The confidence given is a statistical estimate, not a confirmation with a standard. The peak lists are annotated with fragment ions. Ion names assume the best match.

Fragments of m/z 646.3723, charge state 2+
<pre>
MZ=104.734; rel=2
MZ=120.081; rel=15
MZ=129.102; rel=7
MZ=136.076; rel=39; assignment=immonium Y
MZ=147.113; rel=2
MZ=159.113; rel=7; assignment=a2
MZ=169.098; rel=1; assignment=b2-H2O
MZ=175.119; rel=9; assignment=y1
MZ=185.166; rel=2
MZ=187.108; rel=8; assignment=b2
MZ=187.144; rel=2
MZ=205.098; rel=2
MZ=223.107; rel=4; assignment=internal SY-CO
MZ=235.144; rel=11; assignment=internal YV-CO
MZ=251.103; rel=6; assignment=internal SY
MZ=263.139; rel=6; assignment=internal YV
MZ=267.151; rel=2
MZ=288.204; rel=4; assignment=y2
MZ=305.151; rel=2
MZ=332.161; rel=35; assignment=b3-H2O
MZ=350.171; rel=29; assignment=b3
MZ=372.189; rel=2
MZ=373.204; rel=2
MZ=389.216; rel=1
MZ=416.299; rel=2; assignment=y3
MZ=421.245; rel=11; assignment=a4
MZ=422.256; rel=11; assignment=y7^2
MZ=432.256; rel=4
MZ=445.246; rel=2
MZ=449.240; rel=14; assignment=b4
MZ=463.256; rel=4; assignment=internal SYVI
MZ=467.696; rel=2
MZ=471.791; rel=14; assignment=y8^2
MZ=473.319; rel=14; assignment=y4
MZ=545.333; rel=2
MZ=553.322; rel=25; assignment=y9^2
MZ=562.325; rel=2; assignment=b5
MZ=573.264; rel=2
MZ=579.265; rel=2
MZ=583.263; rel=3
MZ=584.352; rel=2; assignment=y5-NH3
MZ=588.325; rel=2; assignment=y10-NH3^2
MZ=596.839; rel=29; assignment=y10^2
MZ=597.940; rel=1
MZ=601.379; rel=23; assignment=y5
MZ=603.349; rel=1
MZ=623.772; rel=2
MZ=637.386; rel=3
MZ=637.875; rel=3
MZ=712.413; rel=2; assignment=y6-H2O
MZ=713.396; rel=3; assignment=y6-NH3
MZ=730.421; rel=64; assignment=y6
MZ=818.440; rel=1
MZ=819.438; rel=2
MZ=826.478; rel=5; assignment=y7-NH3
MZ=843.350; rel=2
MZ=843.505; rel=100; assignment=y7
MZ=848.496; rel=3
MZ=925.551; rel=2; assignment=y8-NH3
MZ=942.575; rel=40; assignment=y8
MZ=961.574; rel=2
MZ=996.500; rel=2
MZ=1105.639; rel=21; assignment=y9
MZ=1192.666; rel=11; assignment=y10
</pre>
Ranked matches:
- VSYVIEQGKIR (confidence 99%)
Modifications: none
Formula: C58H98N16O17
Mass error: +0.4 ppm
Cleavages seen: 10 of 10
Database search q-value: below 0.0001
Protein: 4-hydroxyphenylpyruvate dioxygenase (Celly_1077, F0REV1)
Location: 66-76

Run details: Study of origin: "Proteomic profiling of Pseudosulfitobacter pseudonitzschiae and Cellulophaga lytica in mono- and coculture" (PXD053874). The study's record names Cellulophaga lytica and Pseudosulfitobacter pseudonitzschiae. Recorded for this sample: material: cells from agar colonies; medium: RMAR agar (1.2% agar). Digestion: trypsin. Spectra were acquired by HCD fragmentation; the instrument was Orbitrap Exploris 480.